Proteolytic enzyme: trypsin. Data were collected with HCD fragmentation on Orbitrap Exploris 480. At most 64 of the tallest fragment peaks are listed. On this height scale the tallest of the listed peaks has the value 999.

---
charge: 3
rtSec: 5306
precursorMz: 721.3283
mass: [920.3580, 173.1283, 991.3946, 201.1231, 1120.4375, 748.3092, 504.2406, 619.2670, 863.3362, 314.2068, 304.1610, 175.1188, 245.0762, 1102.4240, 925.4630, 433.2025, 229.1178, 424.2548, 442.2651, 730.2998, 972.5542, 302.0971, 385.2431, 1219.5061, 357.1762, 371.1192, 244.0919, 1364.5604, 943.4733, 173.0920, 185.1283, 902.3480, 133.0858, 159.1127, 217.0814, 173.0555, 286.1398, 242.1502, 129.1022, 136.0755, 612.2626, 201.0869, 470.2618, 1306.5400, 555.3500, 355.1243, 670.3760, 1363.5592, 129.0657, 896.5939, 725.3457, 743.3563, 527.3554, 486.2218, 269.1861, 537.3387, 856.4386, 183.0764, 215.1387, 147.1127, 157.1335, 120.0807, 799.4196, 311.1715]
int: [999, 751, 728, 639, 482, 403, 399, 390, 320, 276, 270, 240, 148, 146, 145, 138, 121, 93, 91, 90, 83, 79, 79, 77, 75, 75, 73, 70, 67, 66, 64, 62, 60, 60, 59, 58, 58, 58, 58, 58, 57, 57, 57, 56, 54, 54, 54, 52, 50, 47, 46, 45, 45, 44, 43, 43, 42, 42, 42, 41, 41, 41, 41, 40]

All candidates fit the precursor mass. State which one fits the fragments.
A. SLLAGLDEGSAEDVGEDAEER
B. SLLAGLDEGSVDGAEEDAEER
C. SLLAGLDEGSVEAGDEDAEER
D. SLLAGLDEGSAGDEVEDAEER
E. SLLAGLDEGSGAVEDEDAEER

Result: C, SLLAGLDEGSVEAGDEDAEER. Number of matched b and y ions: 18 for A, 19 for B, 22 for C, 18 for D and 19 for E.

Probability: 0.99
Explained peaks: 129.0657: int AG, 157.1335: int LA-CO, 173.0555: int GD, 173.0920: int EA-CO, 173.1283: a(2), 175.1188: y(1), 183.0764: int EA-H2O, 185.1283: int LA, 201.0869: int EA, 201.1231: b(2), 217.0814: int DE-CO, 229.1178: int LD, 242.1502: int LAG, 244.0919: int AGD, 245.0762: int DE, 286.1398: int GLD, 302.0971: int DEG, 304.1610: y(2), 314.2068: b(3), 357.1762: int AGLD, 385.2431: b(4), 424.2548: b(5)-H2O, 433.2025: y(3), 442.2651: b(5), 504.2406: y(4), 527.3554: a(6), 537.3387: b(6)-H2O, 555.3500: b(6), 619.2670: y(5), 670.3760: b(7), 730.2998: y(6)-H2O, 748.3092: y(6), 799.4196: b(8), 856.4386: b(9), 863.3362: y(7), 902.3480: y(8)-H2O, 920.3580: y(8), 925.4630: b(10)-H2O, 943.4733: b(10), 991.3946: y(9), 1102.4240: y(10)-H2O, 1120.4375: y(10), 1219.5061: y(11), 1306.5400: y(12), 1363.5592: y(13), 1364.5604: y(13) iso1